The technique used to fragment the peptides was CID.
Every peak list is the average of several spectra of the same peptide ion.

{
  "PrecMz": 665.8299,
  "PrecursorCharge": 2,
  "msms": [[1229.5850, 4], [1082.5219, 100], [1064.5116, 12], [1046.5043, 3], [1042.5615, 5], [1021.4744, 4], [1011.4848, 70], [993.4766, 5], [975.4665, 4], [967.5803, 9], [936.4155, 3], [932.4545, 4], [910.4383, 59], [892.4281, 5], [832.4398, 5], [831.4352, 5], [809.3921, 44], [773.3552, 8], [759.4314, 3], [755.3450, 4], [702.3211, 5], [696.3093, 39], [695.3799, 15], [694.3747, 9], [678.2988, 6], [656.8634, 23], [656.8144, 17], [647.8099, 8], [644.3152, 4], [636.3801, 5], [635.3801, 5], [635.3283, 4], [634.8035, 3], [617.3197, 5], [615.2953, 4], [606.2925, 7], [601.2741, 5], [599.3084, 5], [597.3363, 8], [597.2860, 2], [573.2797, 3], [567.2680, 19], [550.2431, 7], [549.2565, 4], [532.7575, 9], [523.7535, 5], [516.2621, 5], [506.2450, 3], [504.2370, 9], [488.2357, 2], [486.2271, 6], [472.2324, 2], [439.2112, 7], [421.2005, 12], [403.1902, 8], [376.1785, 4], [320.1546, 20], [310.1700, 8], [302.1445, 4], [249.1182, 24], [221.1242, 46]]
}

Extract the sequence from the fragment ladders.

Precursor: m/z 665.8299; charge: 2+; neutral mass: 1329.645 Da.

y ladder, read from the C-terminal end, beginning with water plus a proton (19.018):
y2 310.1700: +291.1522 = a mass that would fit K + Y
y3 439.2112: +129.0412 = E
y4 567.2680: +128.0568 = Q
y5 696.3093: +129.0413 = E
y6 809.3921: +113.0828 = L/I
y7 910.4383: +101.0462 = T
y8 1011.4848: +101.0465 = T
y9 1082.5219: +71.0371 = A
y10 1229.5850: +147.0631 = F
From the last y ion up to MH+: 101.07 = T

b series, reading in from the N-terminus, initial value a proton (1.007):
b2 249.1182: +248.1109 = a mass that would fit F + T
b3 320.1546: +71.0364 = A
b4 421.2005: +101.0459 = T
b6 635.3283: +214.1278 = a mass that would fit L/I + T
b8 892.4281: +257.0998 = a mass that would fit A + W, or E + Q
b9 1021.4744: +129.0463 = E
Delta (MH+ - H2O - last b): 291.17 = a mass that would fit K + Y

Putting the steps together: TFATTLEQE<gap 291.1522>. This is not a full sequence. Mass does not tell L from I, so L stands for either.

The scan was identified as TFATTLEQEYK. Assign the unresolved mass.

- YK: calculated 291.158, observed 291.1522
Total: 1329.645 Da calculated, 1329.645 Da from the precursor.

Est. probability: 99%
Labelled peaks: 310.1700 y2+ | 439.2112 y3+ | 567.2680 y4+ | 696.3093 y5+ | 809.3921 y6+ | 910.4383 y7+ | 1011.4848 y8+ | 506.2450 y8++ | 1082.5219 y9+ | 1229.5850 y10+ | 615.2953 y10++ | 249.1182 b2+ | 320.1546 b3+ | 421.2005 b4+ | 635.3283 b6+ | 892.4281 b8+ | 1021.4744 b9+ | 549.2565 y4-H2O+ | 550.2431 y4-NH3+ | 678.2988 y5-H2O+ | 993.4766 y8-H2O+ | 1064.5116 y9-H2O+ | 532.7575 y9-H2O++ | 606.2925 y10-H2O++ | 302.1445 b3-H2O+ | 403.1902 b4-H2O+ | 504.2370 b5-H2O+ | 617.3197 b6-H2O+ | 221.1242 a2+ | 656.8144 prec-H2O++ | 472.2324 internal-TLEQ